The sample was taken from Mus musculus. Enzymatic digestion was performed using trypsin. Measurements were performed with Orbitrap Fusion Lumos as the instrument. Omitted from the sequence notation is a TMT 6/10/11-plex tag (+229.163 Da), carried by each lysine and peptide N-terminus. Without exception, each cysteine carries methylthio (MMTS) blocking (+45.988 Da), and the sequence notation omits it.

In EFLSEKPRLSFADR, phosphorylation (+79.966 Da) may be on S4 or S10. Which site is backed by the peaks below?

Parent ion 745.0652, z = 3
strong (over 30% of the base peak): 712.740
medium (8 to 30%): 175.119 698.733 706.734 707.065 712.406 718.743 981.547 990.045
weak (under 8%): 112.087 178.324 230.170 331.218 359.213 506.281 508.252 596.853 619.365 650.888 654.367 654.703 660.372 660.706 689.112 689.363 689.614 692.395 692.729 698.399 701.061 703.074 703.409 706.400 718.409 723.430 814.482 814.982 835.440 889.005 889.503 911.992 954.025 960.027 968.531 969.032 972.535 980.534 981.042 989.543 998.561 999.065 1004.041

Answer: S10 (EFLSEKPRLS[+79.9663]FADR). The ion evidence from b6(2+) at 596.853, b4 at 706.400 and b5 at 835.440 matches a modified S10 and not a modification on S4.

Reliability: 0.99
Matched peaks:
- precursor-H3PO4(3+), 712.406
- b13-H3PO4(2+)+i, 981.547
- y1, 175.119
- b13-H3PO4(2+), 981.042
- intact tag, 230.170
- b1, 359.213
- b4, 706.400
- b10-H3PO4(2+)+i, 814.982
- y9-H3PO4(2+), 650.888
- b2, 506.281
- b6(2+), 596.853
- y4, 508.252
- b5, 835.440
- b10-H3PO4(2+), 814.482
- a1, 331.218
- y13-H3PO4(2+), 889.005
- b8(2+), 723.430
- Imm-R-NH3, 112.087
- b3, 619.365